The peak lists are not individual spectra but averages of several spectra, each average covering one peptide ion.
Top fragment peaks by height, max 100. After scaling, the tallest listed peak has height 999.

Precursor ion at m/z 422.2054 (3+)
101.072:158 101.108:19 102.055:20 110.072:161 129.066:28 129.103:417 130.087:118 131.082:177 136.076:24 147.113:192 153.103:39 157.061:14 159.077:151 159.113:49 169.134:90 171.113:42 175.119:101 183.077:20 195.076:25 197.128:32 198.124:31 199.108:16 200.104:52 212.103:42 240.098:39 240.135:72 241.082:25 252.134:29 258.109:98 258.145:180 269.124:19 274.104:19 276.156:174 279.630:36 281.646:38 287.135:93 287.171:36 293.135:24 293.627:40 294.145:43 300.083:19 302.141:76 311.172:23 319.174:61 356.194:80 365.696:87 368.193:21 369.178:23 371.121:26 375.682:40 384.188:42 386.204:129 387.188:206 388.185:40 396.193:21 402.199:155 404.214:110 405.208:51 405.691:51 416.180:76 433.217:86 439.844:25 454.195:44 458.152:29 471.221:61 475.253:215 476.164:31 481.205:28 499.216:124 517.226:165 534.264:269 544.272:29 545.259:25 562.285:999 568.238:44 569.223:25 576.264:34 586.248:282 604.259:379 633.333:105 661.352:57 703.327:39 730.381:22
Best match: KSADDSVSAQEK (high)
Elemental formula: C50H85N15O23; Theoretical neutral mass: 1263.5943 Da; Explained intensity: 71%; Bond coverage: 9 of 11; Order taken from the database: K1-A3
Identified fragments: y5 at 562.29, y1-H2O at 129.10, b6 at 604.26, b6-H2O at 586.25, y4 at 475.25, y3-NH3 at 387.19, y1 at 147.11, y2-H2O at 258.15, internal-SA-CO at 131.08, y2 at 276.16, b5 at 517.23, Q immonium at 101.07, b4 at 402.20, internal-SA at 159.08, y3-H2O at 386.20, b5-H2O at 499.22, y1-NH3 at 130.09, y3 at 404.21, internal-QE at 258.11, internal-SAQ at 287.14, internal-DSV at 302.14, internal-SAQE at 416.18, y6 at 661.35, internal-AQ at 200.10, b4-H2O at 384.19, b6-H2O^2+ at 293.63, y3-NH3 isotope at 388.19, internal-QE-H2O at 240.10, b7 at 703.33, y5^2+ at 281.65, b3 at 287.17, a6 at 576.26, b2-H2O at 198.12, y5-H2O at 544.27, y9-NH3^2+ at 481.21, y5-NH3 at 545.26, y7-H2O at 730.38, E immonium at 102.06, internal-SAD at 274.10, internal-SAQ-H2O at 269.12, a1 at 101.11, b2-NH3 at 199.11

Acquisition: The specimen is from Escherichia coli. Fragmentation | HCD.